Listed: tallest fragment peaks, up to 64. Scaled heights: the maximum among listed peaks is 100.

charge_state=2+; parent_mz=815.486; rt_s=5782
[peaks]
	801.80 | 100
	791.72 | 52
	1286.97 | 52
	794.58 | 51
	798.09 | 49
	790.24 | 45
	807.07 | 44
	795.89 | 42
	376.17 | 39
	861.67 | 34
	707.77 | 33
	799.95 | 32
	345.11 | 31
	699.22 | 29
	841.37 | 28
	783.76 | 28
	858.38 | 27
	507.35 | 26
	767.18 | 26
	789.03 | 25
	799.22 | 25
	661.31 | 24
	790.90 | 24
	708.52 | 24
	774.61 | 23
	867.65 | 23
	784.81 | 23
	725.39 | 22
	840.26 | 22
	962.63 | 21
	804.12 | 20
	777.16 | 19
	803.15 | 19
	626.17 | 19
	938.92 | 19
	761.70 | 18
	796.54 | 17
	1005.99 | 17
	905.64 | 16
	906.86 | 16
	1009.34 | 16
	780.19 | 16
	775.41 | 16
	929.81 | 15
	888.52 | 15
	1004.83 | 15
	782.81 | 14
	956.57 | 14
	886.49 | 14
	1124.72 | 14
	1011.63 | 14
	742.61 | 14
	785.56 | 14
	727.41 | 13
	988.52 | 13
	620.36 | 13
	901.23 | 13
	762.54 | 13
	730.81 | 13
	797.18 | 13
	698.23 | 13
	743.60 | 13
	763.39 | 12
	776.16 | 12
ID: (tmt)-DPLAVDK(ac)IMK(tmt) [near certain, 99%]
PTMs: a TMT 6/10/11-plex tag on the N-terminus, acetylation on K7 and a TMT 6/10/11-plex tag on K10; Formula: C68[13C]8H130N14[15N]2O20S; Bonds covered: 7 of 9; Source protein: Protein S100-A10 (S100A10, P60903); Residues: 48-57; Protein's organism: Homo sapiens; Precursor neutral mass: 1628.957 Da
Matched peaks: 790.24 y4+ | 376.17 y1+ | 345.11 b1+ | 507.35 y2+ | 725.39 b5+ | 840.26 b6+ | 626.17 b4+ | 905.64 y5+ | 620.36 y3+

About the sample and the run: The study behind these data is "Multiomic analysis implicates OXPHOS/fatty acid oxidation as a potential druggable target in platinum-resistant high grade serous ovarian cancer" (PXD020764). The sample was prepared from Homo sapiens. The sample: material: cells; health: high grade serous ovarian cancer; extract: acetyl-lysine peptide enrichment (acetylome); multiplexed conditions: cell line pairs (platinum-sensitive and resistant), carboplatin 8 h, 24 h or vehicle, plus bridge channel. Cleavage enzyme: trypsin. The instrument in this experiment was Orbitrap Fusion; ions were fragmented by CID. Fragments were measured at unit resolution, so match them within 0.5 m/z.